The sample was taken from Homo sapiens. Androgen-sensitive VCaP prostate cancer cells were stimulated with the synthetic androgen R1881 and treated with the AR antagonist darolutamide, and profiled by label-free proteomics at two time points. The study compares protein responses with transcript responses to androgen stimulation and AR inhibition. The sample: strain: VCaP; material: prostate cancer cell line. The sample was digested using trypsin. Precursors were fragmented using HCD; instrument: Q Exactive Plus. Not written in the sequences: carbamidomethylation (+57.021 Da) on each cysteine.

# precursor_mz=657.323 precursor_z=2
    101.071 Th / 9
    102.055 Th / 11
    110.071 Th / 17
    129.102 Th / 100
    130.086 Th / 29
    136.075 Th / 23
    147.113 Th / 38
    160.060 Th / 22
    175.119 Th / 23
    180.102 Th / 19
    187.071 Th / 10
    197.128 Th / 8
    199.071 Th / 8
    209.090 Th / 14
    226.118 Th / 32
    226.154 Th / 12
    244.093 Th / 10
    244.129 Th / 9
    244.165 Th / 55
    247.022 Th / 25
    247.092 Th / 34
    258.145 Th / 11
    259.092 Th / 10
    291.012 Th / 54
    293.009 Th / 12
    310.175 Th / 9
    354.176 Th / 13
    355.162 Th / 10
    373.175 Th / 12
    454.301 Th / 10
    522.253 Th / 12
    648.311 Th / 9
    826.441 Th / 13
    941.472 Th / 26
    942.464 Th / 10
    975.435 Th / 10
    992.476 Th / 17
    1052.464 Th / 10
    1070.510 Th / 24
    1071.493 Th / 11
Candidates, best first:
* DKEN(deam)GNNSPLPK 0.98
Elemental formula: C54H88N16O22; Theoretical neutral mass: 1312.6259 Da; Explained intensity: 51%; Protein's organism: Homo sapiens; Neutral mass: 1312.631 Da
Annotation: 147.113 -> y1; 244.165 -> y2; 454.301 -> y4; 826.441 -> y8; 941.472 -> y9; 1070.510 -> y10; 244.129 -> b2; 373.175 -> b3; 129.102 -> y1-H2O; 130.086 -> y1-NH3; 226.154 -> y2-H2O; 226.118 -> b2-H2O; 355.162 -> b3-H2O; 1052.464 -> b10-H2O; 648.311 -> parent-H2O^2+; 102.055 -> immonium E